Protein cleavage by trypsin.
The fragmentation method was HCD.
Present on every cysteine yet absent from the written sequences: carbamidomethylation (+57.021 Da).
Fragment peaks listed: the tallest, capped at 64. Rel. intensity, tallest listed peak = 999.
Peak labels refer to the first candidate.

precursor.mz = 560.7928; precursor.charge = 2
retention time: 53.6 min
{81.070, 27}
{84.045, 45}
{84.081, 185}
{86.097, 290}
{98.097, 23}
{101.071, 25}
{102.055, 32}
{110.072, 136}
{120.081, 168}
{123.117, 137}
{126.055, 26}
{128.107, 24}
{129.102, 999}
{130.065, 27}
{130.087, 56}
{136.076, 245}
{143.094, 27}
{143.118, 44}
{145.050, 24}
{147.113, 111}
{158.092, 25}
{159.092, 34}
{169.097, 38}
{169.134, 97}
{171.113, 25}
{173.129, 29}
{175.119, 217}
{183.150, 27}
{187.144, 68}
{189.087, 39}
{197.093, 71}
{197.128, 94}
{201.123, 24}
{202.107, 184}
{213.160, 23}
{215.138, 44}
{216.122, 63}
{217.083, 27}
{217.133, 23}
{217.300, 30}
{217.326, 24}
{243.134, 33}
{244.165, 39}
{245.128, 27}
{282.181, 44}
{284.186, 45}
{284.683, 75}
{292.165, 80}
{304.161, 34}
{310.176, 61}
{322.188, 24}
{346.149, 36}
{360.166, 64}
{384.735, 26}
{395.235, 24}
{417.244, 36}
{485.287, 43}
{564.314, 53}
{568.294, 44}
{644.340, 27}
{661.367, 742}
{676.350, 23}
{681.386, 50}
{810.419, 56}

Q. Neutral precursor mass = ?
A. Mass (neutral) 1119.571 Da, computed as (m/z − 1.00728) × 2.

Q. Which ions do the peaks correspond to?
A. y1 (175.119); y2 (304.161); y3 (417.244); y4 (564.314); y5 (661.367); y6 2+ (395.235); y1-NH3 (158.092); y5-NH3 (644.340); a1 (84.045); imm(K-NH3) (84.081); imm(L/I) (86.097); imm(Q) (101.071); imm(E) (102.055); imm(F) (120.081); imm(Y) (136.076)

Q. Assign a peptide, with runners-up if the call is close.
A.
  (-17.03)-QGYKPFLER 99%

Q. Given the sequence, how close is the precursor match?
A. Since the calculated m/z is 560.7929, the error works out to -0.2 ppm.